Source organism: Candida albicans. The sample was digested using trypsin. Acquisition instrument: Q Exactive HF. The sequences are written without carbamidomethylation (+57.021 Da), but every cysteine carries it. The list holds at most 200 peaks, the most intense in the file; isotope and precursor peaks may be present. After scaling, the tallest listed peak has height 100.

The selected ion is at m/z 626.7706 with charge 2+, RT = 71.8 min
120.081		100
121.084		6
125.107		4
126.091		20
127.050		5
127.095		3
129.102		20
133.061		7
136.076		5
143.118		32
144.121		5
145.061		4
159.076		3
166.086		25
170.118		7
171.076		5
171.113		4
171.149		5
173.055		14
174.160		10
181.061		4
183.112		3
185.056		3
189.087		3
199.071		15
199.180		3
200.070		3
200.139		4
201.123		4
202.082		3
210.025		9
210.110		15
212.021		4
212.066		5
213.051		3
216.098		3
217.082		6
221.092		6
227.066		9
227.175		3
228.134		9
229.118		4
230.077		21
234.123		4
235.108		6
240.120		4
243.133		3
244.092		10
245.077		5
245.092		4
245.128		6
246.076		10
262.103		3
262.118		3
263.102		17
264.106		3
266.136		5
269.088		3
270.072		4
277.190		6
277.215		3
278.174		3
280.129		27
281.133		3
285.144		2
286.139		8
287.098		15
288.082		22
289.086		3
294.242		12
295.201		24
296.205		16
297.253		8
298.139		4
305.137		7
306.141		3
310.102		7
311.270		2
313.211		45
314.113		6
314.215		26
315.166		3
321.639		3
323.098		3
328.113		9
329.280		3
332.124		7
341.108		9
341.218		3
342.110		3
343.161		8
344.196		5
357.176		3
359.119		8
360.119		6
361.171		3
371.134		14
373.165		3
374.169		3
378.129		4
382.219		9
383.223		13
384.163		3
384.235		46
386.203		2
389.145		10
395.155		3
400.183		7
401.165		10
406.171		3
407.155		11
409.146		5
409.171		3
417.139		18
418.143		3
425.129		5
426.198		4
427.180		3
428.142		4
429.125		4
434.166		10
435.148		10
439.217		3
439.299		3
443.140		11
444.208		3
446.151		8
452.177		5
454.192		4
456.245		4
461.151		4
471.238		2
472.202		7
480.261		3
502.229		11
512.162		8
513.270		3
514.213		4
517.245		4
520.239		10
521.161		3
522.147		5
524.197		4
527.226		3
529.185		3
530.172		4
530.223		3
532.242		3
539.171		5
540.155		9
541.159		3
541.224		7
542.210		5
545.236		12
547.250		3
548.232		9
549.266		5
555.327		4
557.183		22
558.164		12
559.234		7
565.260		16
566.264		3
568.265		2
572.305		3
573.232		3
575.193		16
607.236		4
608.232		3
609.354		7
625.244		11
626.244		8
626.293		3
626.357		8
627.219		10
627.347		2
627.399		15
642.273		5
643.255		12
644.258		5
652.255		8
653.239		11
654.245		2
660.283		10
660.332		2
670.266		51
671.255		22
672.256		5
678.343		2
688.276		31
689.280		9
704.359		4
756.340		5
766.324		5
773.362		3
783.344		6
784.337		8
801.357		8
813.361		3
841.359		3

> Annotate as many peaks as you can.
F immonium at 120.081, F immonium 13C at 121.084, y1 at 166.086, a2 at 189.087, b2-H2O at 199.071, b2 at 217.082, y2-H2O at 262.118, y2-NH3 at 263.102, y2-NH3 13C at 264.106, y2 at 280.129, y2 13C at 281.133, int(LGD) at 286.139, int(GDN) at 287.098, b3-H2O at 328.113, int(EDN-H2O) at 341.108, int(NIL) at 341.218, int(EDN-H2O) 13C at 342.110, int(DNI) at 343.161, int(EDN) at 359.119, y3-NH3 at 378.129, y3 at 395.155, int(LGDN) at 400.183, y4-H2O at 434.166, y4-NH3 at 435.148, b4-H2O at 443.140, int(SEDN) at 446.151, y4 at 452.177, int(DNIL) at 456.245, b4 at 461.151, int(EDNI) at 472.202, y5-H2O at 547.250, y5-NH3 at 548.232, b5-H2O at 557.183, b5-NH3 at 558.164, y5 at 565.260, y5 13C at 566.264, b5 at 575.193, a6 at 660.283, y6-H2O at 660.332, b6-H2O at 670.266, b6-NH3 at 671.255, b6-NH3 13C at 672.256, y6 at 678.343, b6 at 688.276, b6 13C at 689.280, a7 at 773.362, b7-H2O at 783.344, b7-NH3 at 784.337, b7 at 801.357, b8-NH3 at 841.359

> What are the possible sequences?
#1 ESEDNILGDNF (99%)

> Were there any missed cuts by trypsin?
No.

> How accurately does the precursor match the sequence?
Error in ppm: +0.9 (calculated m/z 626.7700).

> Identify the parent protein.
Secreted aspartic protease 4 (SAP4, Q5A8N2), residues 375 to 385; the same sequence is also encoded elsewhere (other genes: 2).

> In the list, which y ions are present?
y1, y2, y3, y4, y5 and y6.